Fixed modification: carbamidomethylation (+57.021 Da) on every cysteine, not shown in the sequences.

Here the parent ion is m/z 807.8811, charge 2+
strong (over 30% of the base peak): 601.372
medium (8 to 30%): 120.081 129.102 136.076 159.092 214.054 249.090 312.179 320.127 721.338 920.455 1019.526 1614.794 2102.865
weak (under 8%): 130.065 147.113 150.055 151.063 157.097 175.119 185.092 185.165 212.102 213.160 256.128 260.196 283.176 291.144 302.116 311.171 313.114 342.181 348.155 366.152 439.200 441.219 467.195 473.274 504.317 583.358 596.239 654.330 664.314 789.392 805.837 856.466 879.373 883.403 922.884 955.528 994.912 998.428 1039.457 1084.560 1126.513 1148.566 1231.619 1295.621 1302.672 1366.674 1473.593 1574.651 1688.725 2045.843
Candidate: TM(ox)AFEVGM(ox)DPPFLK, 99%
Monoisotopic mass: 1613.7470 Da | Error: +0.4 ppm | Matched intensity: 56% | Backbone bonds with an ion: 9 of 13 | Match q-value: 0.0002 | Taxon: Sordaria macrospora
What each peak is:
immonium F: 120.081
y1-18: 129.102
y1: 147.113
internal VG: 157.097
b2-64: 185.092
b2: 249.090
b3-64: 256.128
y2: 260.196
b3-18: 302.116
b3: 320.127
internal PPF: 342.181
internal AFE: 348.155
a4: 439.200
b4: 467.195
y4: 504.317
b5: 596.239
y5: 601.372
y8: 920.455
y9-64: 955.528
y9: 1019.526
y10: 1148.566
y11: 1295.621
y12-64: 1302.672
y12: 1366.674

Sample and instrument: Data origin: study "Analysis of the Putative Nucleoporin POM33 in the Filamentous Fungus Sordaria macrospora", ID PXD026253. The specimen is from Sordaria macrospora. Mycelium grown 3 d in liquid BMM; anti-TagRFP-T immunoprecipitation on Protein G Dynabeads; SDS-PAGE, lanes cut into 4 pieces, tryptic in-gel digestion, C18 StageTips; nanoLC C18 94 min gradient, Q Exactive HF, top10 HCD DDA; MaxQuant LFQ. Conditions of this sample: material: mycelium; medium: biomalt maize medium (BMM), liquid; time: 3 days growth; extract: anti-TagRFP-T pulldown, in-gel tryptic digest. For digestion, trypsin was used. MS instrument: Q Exactive HF. Charge deconvolution was applied to those fragments whose charge was readable.